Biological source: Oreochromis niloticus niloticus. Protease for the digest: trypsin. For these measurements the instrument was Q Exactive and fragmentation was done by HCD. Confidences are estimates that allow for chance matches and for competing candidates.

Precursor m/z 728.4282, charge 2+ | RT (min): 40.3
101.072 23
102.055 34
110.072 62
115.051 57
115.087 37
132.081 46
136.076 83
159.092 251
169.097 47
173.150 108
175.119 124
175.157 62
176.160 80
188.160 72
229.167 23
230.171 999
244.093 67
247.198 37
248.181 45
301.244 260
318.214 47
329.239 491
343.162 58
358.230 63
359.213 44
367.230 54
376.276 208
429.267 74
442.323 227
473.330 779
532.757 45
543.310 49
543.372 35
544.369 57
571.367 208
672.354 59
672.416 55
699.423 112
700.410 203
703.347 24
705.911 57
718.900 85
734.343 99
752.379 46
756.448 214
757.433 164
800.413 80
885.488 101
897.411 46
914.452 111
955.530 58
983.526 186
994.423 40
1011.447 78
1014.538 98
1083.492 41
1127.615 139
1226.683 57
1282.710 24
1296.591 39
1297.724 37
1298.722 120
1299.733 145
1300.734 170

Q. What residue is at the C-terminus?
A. Lysine, i.e. K.

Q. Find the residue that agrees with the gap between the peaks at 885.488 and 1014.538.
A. Observed 129.050, residue mass 129.043, matched to glutamate (E).

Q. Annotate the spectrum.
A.
m/z 376.276: y_1
m/z 473.330: y_2
m/z 699.423: y_4
m/z 756.448: y_5
m/z 885.488: y_6
m/z 1014.538: y_7
m/z 1127.615: y_8
m/z 329.239: b_1
m/z 442.323: b_2
m/z 571.367: b_3
m/z 700.410: b_4
m/z 757.433: b_5
m/z 983.526: b_7
m/z 301.244: a_1
m/z 543.372: a_3
m/z 672.416: a_4
m/z 955.530: a_7
m/z 102.055: imm E
m/z 230.171: whole tag

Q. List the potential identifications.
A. (tmt)-VIEEGPEPK(tmt) (prob. 0.99)